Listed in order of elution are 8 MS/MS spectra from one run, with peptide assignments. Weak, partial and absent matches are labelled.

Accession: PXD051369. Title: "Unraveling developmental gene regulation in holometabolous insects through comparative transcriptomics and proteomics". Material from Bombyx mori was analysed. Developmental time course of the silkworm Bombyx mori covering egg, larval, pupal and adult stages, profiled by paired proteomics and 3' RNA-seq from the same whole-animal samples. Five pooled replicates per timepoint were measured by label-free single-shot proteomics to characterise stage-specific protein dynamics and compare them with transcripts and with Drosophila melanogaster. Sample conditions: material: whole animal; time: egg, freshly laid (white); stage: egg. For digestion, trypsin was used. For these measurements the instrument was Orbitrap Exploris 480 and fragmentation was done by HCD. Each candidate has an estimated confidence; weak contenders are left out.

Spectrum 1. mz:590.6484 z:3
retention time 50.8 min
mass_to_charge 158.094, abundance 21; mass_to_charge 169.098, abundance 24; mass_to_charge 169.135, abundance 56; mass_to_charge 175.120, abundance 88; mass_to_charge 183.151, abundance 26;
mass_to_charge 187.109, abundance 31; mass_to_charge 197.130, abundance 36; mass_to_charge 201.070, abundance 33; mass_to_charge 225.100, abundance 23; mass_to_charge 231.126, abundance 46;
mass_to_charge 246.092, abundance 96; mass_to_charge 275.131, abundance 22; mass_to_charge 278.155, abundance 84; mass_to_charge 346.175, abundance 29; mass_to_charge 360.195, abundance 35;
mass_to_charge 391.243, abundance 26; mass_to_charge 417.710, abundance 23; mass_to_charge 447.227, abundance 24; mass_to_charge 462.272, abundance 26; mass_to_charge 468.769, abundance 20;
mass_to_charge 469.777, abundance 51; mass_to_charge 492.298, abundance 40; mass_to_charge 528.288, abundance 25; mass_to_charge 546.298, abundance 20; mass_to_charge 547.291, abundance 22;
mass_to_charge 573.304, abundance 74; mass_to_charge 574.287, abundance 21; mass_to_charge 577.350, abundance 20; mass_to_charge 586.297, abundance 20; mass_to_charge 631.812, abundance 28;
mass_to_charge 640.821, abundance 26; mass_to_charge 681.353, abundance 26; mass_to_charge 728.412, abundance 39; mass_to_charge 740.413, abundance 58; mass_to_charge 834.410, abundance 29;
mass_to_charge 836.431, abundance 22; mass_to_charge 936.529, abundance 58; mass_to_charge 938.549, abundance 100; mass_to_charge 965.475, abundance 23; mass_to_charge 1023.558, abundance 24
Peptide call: MNVKHHSPVYSVIMK - 99%
PTMs: none; Bonds covered: 8 of 14; From protein: Egg-specific protein (693022, Q17219)
Ions assigned: 246.092 b2 | 278.155 y2 | 360.195 internal-PVY | 391.243 y3 | 417.710 b7++ | 447.227 internal-SPVY | 468.769 y8++ | 546.298 internal-PVYSV | 577.350 y5 | 631.812 b11-H2O++ | 640.821 b11++ | 681.353 b12-H2O++ | 740.413 y6 | 834.410 b7 | 936.529 y8 | 1023.558 y9

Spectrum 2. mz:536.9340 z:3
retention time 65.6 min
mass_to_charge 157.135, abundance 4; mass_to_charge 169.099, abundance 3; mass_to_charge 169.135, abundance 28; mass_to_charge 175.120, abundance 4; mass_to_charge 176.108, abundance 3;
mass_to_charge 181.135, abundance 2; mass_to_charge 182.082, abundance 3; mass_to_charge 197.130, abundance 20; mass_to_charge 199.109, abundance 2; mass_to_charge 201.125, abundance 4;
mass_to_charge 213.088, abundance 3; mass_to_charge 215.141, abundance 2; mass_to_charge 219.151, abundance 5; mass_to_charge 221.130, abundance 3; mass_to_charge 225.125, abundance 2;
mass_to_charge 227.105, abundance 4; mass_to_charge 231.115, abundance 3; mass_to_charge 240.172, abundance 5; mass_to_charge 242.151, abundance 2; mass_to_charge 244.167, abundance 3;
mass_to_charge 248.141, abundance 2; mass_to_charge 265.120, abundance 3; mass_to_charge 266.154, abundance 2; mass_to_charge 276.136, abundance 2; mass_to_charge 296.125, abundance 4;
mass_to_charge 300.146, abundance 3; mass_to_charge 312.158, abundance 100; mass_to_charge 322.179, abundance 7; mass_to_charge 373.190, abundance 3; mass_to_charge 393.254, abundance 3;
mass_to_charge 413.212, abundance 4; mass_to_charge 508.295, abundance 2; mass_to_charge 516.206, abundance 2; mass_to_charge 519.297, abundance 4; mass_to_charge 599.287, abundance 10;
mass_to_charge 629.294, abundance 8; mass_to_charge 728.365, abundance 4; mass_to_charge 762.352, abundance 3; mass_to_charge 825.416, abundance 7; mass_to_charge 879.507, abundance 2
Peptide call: VFC[+57.0215]GHEYTLQNLK - 60%
Ions assigned: 219.151 a2 | 879.507 y7

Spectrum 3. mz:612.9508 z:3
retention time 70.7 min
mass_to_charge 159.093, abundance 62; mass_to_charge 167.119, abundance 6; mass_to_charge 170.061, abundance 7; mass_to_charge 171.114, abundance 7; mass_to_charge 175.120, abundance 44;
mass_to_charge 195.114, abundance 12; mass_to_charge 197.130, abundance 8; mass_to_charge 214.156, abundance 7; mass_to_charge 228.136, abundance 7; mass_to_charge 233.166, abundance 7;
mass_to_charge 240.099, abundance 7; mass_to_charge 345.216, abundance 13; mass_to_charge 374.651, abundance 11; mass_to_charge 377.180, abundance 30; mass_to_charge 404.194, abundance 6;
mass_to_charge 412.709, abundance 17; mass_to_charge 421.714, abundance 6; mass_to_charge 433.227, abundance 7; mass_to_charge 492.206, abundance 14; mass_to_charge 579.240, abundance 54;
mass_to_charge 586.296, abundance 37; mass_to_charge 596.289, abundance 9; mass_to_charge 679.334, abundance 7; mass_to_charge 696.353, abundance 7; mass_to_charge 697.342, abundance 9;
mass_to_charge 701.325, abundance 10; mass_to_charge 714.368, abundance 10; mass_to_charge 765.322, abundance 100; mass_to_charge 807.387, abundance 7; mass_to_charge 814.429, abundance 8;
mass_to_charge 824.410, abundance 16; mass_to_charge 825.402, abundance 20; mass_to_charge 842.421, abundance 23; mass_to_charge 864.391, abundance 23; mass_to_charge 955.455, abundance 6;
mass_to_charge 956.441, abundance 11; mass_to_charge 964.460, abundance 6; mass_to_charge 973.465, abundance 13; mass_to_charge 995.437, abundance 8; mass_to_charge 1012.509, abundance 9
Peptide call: QIAHYTQMVWSDSDR - 99%
PTMs: none; Bonds covered: 8 of 14; From protein: SCP-related protein (733073, Q152R4)
Ions assigned: 159.093 imm. W | 175.120 y1 | 214.156 a2 | 374.651 y6-NH3++ | 377.180 y3 | 412.709 b7-H2O++ | 421.714 b7++ | 433.227 b4-NH3 | 492.206 y4 | 579.240 y5 | 596.289 b5-NH3 | 696.353 b6-H2O | 697.342 b6-NH3 | 714.368 b6 | 765.322 y6 | 814.429 a7 | 824.410 b7-H2O | 825.402 b7-NH3 | 842.421 b7 | 864.391 y7 | 955.455 b8-H2O | 956.441 b8-NH3 | 973.465 b8 | 995.437 y8

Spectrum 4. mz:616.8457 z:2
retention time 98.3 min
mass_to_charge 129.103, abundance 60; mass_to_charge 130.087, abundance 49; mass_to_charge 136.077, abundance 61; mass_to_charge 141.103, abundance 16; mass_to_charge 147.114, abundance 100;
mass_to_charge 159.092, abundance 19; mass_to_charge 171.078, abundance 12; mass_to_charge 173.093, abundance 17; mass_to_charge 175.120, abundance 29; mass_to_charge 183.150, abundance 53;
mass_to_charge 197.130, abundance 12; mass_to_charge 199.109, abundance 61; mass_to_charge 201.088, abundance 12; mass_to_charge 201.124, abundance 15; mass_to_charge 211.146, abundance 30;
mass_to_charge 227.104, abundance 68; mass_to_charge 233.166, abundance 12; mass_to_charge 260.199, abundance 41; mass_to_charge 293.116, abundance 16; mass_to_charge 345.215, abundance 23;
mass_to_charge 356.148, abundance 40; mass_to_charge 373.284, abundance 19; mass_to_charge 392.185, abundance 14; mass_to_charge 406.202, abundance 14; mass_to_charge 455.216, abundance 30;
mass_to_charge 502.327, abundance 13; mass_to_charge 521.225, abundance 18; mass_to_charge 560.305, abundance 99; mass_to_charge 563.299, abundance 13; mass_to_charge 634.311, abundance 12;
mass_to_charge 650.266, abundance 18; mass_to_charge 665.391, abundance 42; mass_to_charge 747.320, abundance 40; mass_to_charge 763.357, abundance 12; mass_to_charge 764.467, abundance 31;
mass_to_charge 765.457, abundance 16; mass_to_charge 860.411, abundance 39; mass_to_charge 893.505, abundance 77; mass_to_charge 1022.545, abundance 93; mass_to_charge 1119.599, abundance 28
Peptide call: LPEEVYEIIK - 99%
PTMs: none; Bonds covered: 9 of 9; From protein: Phosphoserine aminotransferase (692964, Q2F5M8)
Ions assigned: 129.103 y1-H2O | 130.087 y1-NH3 | 136.077 imm. Y | 147.114 y1 | 183.150 a2 | 199.109 internal-PE-CO | 211.146 b2 | 227.104 internal-PE | 260.199 y2 | 293.116 internal-YE | 356.148 internal-PEE | 373.284 y3 | 392.185 internal-EVY | 406.202 internal-YEI | 455.216 internal-PEEV | 502.327 y4 | 521.225 internal-EEVY | 560.305 y9++ | 665.391 y5 | 747.320 internal-PEEVYE | 764.467 y6 | 860.411 b7 | 893.505 y7 | 1022.545 y8 | 1119.599 y9

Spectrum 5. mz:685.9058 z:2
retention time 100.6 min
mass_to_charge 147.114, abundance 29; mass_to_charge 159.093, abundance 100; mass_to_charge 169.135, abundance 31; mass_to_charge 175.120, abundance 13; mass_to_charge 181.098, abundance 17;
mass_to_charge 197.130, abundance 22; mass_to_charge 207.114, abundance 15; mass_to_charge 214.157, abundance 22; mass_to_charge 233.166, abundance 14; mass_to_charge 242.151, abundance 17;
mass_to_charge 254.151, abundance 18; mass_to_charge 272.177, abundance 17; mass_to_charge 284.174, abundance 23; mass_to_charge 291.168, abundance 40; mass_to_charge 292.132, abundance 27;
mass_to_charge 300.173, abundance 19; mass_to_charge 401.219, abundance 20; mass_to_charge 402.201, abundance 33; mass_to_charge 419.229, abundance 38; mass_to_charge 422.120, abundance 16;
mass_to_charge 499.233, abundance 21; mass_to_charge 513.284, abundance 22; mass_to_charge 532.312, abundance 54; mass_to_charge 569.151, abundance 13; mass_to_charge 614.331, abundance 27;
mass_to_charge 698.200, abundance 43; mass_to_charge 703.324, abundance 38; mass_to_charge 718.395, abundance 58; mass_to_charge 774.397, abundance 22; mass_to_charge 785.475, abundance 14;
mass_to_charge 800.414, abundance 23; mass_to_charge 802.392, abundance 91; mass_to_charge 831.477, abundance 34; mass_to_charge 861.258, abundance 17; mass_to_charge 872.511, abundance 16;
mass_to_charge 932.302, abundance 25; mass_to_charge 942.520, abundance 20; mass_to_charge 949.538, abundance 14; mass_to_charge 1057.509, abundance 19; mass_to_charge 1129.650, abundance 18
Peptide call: LLTVHTFEGLLK - 55%
Ions assigned: 147.114 y1 | 513.284 y9-H2O++
Looks chimeric with: M[+15.9949]NC[+57.0215]M[+15.9949]EYAYQLWLQGSK [z=3] - 291.168 y3 | 422.120 b3 | 532.312 y5 | 569.151 b4 | 831.477 y7 | 861.258 b6

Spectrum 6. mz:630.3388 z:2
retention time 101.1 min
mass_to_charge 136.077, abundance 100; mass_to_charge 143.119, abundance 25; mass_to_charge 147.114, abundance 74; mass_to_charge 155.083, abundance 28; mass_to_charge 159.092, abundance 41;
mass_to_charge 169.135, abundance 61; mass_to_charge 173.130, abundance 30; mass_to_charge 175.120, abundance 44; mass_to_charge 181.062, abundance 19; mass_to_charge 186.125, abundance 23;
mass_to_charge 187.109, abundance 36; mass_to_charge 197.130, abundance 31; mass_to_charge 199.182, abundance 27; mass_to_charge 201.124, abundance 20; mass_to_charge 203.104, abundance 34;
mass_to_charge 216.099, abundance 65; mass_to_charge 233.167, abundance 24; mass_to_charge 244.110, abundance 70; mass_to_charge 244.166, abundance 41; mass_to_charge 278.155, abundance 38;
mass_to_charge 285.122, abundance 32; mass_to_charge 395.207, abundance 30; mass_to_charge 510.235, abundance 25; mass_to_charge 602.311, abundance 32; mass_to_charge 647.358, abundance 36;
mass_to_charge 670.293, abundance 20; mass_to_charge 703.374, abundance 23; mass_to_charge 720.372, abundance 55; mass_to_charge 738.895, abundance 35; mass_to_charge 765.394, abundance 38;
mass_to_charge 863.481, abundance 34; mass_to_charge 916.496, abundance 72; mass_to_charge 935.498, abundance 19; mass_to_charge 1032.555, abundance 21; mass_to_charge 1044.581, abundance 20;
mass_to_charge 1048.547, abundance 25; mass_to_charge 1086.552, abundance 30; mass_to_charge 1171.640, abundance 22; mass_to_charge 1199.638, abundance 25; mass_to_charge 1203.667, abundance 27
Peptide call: WGVPVPLDGYR as its M+1 isotope - 90%
PTMs: none; Bonds covered: 6 of 10
Ions assigned: 136.077 imm. Y | 159.092 imm. W | 175.120 y1 | 244.110 b2 | 395.207 y3 | 510.235 y4 | 720.372 y6 | 916.496 y8

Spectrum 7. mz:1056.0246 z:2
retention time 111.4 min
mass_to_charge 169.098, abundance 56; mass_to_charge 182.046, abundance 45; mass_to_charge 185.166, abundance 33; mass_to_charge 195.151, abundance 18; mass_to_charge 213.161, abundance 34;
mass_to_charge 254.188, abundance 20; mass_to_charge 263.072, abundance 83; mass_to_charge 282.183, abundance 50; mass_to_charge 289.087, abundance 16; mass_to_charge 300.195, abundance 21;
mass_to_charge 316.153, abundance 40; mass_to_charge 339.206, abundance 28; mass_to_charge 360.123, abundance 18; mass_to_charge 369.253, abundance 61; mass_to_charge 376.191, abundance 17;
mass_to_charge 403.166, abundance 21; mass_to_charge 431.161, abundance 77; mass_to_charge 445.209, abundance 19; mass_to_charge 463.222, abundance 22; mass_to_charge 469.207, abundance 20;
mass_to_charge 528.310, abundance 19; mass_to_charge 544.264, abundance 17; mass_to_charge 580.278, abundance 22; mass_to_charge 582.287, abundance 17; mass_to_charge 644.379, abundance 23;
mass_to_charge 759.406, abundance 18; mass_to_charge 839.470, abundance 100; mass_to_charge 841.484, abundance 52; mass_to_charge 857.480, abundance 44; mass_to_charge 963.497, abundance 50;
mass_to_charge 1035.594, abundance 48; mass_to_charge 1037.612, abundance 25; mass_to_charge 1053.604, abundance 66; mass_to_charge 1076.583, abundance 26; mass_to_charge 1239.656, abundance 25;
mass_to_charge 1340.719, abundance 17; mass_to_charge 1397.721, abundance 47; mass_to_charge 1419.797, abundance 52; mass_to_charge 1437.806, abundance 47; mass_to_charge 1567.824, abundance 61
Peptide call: DM[+15.9949]PAIGLGTYLGFDQNGVVK - 90%
PTMs: oxidation on M2; Bonds covered: 10 of 19; From protein: 3DE-3beta-reductase (101735876, A0A1B2G267)
Ions assigned: 263.072 b2 | 282.183 internal-PAI | 339.206 internal-PAIG | 360.123 b3 | 403.166 a4 | 431.161 b4 | 644.379 y6 | 759.406 y7 | 963.497 y9 | 1076.583 y10 | 1239.656 y11 | 1397.721 y13 | 1567.824 y15

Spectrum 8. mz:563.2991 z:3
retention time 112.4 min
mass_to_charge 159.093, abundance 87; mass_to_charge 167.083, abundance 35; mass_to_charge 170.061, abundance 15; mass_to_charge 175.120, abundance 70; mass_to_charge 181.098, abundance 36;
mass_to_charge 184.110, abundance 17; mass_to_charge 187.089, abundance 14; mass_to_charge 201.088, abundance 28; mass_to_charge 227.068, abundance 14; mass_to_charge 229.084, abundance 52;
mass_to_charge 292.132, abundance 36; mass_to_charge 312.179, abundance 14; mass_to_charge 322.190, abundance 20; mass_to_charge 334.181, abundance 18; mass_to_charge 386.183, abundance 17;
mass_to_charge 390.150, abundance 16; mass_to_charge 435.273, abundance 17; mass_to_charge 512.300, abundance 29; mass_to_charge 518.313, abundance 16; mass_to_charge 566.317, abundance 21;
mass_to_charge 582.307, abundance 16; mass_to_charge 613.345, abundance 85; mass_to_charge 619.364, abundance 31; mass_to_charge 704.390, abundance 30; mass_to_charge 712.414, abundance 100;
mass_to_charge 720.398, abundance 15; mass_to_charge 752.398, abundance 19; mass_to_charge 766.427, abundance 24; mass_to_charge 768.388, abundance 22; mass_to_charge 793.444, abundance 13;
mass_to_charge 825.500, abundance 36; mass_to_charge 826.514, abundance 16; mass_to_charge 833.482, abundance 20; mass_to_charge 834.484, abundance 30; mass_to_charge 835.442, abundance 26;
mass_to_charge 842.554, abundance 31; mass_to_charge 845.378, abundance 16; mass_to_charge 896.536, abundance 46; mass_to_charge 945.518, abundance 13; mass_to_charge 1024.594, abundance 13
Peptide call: QMFAWQAIVTSLHR - 99%
PTMs: none; Bonds covered: 8 of 13
Ions assigned: 159.093 imm. W | 175.120 y1 | 312.179 y2 | 386.183 internal-AWQ | 390.150 b3-NH3 | 512.300 y4 | 613.345 y5 | 712.414 y6 | 825.500 y7 | 845.378 b7-H2O | 896.536 y8 | 1024.594 y9